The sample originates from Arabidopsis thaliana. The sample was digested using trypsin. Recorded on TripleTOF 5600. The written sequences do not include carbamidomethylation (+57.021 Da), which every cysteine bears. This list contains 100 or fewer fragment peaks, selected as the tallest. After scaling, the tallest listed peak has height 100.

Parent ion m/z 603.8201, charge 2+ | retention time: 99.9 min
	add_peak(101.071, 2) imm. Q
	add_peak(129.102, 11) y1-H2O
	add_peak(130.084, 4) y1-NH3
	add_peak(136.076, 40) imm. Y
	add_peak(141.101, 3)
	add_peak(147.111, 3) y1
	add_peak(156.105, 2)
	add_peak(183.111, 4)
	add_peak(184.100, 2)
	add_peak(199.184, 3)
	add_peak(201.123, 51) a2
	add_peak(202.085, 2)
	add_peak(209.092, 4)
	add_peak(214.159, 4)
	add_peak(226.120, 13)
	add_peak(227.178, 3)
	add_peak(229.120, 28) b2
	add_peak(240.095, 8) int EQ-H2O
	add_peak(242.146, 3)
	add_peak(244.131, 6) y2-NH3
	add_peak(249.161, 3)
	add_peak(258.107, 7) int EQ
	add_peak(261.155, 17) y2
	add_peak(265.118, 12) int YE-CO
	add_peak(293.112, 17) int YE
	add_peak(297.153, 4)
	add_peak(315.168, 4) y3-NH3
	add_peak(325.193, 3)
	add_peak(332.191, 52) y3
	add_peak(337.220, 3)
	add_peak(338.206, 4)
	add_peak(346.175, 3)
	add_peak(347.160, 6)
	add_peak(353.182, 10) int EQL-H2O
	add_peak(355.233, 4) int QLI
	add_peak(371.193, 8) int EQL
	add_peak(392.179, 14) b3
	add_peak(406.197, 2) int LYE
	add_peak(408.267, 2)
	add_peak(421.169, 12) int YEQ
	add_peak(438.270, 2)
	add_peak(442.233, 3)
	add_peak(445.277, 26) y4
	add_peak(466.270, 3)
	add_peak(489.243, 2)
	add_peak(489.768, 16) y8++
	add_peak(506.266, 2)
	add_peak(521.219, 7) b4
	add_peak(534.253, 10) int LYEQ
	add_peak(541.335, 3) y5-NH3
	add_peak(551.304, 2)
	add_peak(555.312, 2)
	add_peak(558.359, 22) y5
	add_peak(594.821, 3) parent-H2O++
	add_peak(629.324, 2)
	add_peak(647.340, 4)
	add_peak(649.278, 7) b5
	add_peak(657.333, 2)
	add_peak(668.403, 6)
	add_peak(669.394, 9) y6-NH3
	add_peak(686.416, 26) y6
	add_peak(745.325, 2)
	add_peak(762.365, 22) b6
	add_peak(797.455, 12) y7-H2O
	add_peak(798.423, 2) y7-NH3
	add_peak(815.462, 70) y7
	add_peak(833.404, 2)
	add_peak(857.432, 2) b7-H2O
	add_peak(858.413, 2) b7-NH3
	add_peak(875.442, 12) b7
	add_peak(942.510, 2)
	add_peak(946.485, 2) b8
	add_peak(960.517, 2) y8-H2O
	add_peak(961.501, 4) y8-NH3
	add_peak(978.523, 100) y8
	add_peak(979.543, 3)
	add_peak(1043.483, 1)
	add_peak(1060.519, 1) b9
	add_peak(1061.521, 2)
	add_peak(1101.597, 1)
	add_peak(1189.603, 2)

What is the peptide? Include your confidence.
DLYEQLIANK (99%)

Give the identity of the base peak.
At m/z 978.523 the ion is y8, which denotes the last 8 residues (YEQLIANK), charge 1+.

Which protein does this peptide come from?
Phosphoribulokinase, chloroplastic (At1g32060, P25697), residues 377 to 386.